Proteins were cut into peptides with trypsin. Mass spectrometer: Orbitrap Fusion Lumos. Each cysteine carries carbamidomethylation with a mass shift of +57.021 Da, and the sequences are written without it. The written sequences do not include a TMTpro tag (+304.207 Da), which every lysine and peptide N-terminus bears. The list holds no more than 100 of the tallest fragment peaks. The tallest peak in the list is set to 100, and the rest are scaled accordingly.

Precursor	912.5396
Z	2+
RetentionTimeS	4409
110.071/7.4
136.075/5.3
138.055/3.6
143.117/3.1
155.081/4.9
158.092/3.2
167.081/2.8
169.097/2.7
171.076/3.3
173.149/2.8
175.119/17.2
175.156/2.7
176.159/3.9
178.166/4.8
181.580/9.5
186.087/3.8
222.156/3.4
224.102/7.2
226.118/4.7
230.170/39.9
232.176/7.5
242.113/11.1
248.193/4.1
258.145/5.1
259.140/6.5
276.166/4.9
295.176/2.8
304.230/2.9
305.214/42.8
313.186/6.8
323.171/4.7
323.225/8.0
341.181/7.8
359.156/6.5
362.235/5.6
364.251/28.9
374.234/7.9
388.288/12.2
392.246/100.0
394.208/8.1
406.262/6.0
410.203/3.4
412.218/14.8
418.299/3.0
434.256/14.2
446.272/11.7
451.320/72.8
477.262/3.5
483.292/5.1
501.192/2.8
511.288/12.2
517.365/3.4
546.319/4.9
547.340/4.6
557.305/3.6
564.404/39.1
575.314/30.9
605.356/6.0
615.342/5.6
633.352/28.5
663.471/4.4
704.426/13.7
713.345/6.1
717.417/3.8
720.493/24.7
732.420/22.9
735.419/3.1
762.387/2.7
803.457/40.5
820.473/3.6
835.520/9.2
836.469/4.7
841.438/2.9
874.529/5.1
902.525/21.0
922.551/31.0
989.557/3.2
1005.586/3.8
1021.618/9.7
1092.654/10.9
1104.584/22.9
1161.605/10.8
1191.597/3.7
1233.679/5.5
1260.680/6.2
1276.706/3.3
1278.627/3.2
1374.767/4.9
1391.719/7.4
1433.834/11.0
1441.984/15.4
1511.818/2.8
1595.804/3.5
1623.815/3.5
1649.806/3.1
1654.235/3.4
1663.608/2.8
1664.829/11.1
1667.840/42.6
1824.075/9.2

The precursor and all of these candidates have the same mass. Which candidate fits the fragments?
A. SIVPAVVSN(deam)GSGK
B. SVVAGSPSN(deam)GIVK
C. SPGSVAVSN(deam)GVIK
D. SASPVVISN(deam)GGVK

Choice C, SPGSVAVSN(deam)GVIK.

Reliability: 99%
Ion assignments: [(155.081, "PG internal"), (224.102, "PGS-H2O internal"), (242.113, "PGS internal"), (258.145, "SVA internal"), (305.214, "tag ion"), (341.181, "PGSV internal"), (359.156, "VSN(deam)G internal"), (364.251, "a1"), (392.246, "b1"), (412.218, "PGSVA internal"), (451.320, "y1"), (511.288, "PGSVAV internal"), (546.319, "b3"), (564.404, "y2"), (605.356, "a4"), (615.342, "b4-H2O"), (633.352, "b4"), (663.471, "y3"), (704.426, "a5"), (720.493, "y4"), (732.420, "b5"), (803.457, "b6"), (835.520, "y5"), (874.529, "a7"), (902.525, "b7"), (922.551, "y6"), (989.557, "b8"), (1021.618, "y7"), (1092.654, "y8"), (1104.584, "b9"), (1161.605, "b10"), (1260.680, "b11"), (1824.075, "prec")]